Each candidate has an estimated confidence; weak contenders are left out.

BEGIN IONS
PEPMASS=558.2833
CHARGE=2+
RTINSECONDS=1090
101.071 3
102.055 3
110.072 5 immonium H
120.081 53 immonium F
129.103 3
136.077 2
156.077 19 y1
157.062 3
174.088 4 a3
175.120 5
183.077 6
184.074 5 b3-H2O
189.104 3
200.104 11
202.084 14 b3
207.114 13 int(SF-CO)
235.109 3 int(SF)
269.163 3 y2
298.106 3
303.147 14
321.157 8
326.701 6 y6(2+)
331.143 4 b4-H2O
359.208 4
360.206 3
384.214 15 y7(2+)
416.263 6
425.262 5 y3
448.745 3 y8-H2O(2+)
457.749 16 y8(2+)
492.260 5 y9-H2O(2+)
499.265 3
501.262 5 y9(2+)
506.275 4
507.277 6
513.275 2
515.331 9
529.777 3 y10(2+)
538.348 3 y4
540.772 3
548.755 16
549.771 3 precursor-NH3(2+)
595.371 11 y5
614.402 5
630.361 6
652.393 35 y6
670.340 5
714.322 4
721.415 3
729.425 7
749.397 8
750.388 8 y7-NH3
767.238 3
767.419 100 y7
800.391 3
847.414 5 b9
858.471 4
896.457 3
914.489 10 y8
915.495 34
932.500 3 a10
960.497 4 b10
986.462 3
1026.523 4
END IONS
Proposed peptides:
1. GGSFDGGIRIH	probable
Chemical formula: C48H74N16O15
Mass error: +0.1 ppm
Share of listed intensity explained: 63%
Bonds covered: 10 of 10
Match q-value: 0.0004
Observed mass: 1114.552 Da
Peptide ends: one end was not made by the enzyme
Residues whose order the peaks leave open: none

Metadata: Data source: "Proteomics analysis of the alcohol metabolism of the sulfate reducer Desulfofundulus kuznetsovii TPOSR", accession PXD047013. The sample material stems from Desulfofundulus sp. TPOSR. Sample conditions: strain: TPOSR (DSM 110707); genome: GCF_011393055.1; material: cells; treatment: methanol (20 mM) as electron donor; time: mid-exponential phase. The protease used was trypsin. Instrument: Orbitrap Exploris 480, HCD.